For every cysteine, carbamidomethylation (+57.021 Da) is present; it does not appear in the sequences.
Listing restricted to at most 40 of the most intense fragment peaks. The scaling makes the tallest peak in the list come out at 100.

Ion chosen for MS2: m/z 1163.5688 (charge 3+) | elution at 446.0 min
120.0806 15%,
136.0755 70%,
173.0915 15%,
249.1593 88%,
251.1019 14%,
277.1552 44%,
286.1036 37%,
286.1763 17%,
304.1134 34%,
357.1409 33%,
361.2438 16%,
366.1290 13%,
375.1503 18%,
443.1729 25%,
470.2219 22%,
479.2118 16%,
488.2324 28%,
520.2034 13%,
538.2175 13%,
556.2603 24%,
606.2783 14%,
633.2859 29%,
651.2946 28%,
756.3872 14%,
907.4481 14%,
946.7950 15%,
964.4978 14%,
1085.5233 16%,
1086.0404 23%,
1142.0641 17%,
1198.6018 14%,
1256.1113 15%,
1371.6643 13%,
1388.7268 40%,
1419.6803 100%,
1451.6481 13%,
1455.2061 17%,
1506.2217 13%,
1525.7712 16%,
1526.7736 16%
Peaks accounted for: y3 +TIK at 361.2438 | y8 at 964.4978 | y12 at 1388.7268 | y13 +H at 1525.7712 | y19 2+ at 1085.5233 | y20 2+ +I at 1142.0641 | y21 2+ +L at 1198.6018 | y22 2+ +D at 1256.1113 | y25 2+ +PTE at 1419.6803 | y26 2+ +A at 1455.2061 | b2 +LY at 277.1552 | b4 +SD at 479.2118 | b6 +TA at 651.2946 | b6-H2O at 633.2859 | a2 at 249.1593 | internal TA at 173.0915 | internal YS at 251.1019 | internal SDT at 304.1134 | internal YSD at 366.1290 | internal SDTA at 375.1503 | internal PTED at 443.1729 | internal PTEDL at 556.2603 | Y immonium at 136.0755 | y13 M+1 at 1526.7736
Best match: LYSDTAPTEDLIEEVTADHPEVVTMIEETIK
P(correct): 90%
Alternative assignments: none
Error: +1.2 ppm
Cleavages seen: 12 of 30
Precursor neutral mass: 3487.685 Da
Order not fixed by the main ion series: L1-Y2, S3-D4, P7-E9, E13-D18, P20-V23, T24-E28, T29-K31

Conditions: The sample is from Homo sapiens. Experimental condition: material: ejaculated spermatozoa. Digestion of the proteins employed trypsin. Frag. method: HCD.